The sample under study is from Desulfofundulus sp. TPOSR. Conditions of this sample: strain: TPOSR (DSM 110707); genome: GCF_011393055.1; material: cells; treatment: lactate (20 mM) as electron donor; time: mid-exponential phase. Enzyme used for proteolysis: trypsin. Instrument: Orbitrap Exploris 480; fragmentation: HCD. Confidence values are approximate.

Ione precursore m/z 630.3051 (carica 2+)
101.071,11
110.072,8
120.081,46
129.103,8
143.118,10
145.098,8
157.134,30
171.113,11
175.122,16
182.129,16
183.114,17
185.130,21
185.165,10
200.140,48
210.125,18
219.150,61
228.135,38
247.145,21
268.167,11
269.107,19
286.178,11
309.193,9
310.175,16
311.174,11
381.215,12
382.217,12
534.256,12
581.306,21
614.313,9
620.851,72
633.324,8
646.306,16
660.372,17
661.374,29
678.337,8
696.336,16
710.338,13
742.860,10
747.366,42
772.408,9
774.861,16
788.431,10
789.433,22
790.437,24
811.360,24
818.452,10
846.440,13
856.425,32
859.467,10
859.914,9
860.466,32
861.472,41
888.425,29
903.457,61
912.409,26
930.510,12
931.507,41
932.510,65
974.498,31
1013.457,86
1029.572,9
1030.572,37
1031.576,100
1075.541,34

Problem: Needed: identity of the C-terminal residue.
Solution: Arginine, R.

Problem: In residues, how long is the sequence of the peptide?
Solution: 11 residues long.

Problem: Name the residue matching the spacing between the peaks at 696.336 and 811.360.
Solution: Here the gap is 115.024, a match for aspartate (D) with its residue mass of 115.027.

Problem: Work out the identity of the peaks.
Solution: 120.081 imm(F), 175.122 y1, 219.150 a2, 247.145 b2, 581.306 y5, 696.336 y6, 811.360 y7, 912.409 y8, 1013.457 y9

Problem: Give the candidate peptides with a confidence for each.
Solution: FVTTDDGSYVR (0.99)

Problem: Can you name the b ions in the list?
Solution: b2.

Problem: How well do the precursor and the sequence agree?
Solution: Compared with the calculated m/z (630.2988), the error amounts to +10.0 ppm.

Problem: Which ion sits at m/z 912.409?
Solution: Peak m/z 912.409 -> y8: the last 8 residues (TDDGSYVR), charge 1+.